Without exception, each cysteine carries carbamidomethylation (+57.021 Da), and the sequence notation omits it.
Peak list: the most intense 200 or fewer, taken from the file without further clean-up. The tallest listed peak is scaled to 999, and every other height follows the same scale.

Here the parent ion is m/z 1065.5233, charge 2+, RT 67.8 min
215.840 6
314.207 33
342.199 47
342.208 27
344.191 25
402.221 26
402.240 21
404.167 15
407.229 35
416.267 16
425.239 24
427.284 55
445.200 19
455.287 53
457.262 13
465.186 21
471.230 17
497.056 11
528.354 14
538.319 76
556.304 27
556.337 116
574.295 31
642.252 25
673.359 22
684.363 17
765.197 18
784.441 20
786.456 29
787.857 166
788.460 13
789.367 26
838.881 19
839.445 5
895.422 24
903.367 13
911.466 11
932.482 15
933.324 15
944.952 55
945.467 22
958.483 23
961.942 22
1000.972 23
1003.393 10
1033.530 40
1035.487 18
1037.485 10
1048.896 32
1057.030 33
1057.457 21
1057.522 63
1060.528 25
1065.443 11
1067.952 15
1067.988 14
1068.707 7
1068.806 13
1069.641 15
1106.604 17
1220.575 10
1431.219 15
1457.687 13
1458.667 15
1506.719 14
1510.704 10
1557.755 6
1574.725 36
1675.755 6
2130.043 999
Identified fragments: 402.240 [y(3)]; 574.295 [y(5)]; 673.359 [y(6)]; 786.456 [y(7)]; 958.483 [y(9)]; 1574.725 [y(14)]; 787.857 [y(14)^2]; 1675.755 [y(15)]; 342.199 [b(3)]; 455.287 [b(4)]; 556.337 [b(5)]; 911.466 [b(8)]; 1457.687 [b(13)]; 471.230 [y(9)-17^2]; 1510.704 [y(14)-64]; 538.319 [b(5)-18]; 314.207 [a(3)]; 1057.030 [precursor-17^2]; 2130.043 [precursor]
Top hit: IEVITPEENM[+15.9949]GDIVGDLNR, probability 0.99
Formula: C89H148N24O34S | Monoisotopic mass: 2129.0310 Da | Backbone bonds with an ion: 9 of 18 | Protein match: Elongation factor G (fusA, A0A1M5L9A9) | Protein positions: 631-649 | Protein's organism: Flavobacterium johnsoniae | Measured neutral mass: 2129.032 Da | Residues whose order the peaks leave open: I1-V3, P6-E8, N9-M10, G11-D12, G15-D16, L17-R19

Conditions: The sample was taken from Flavobacterium johnsoniae. Experimental condition: medium: CYE medium. Enzyme: trypsin. Recorded on timsTOF Pro.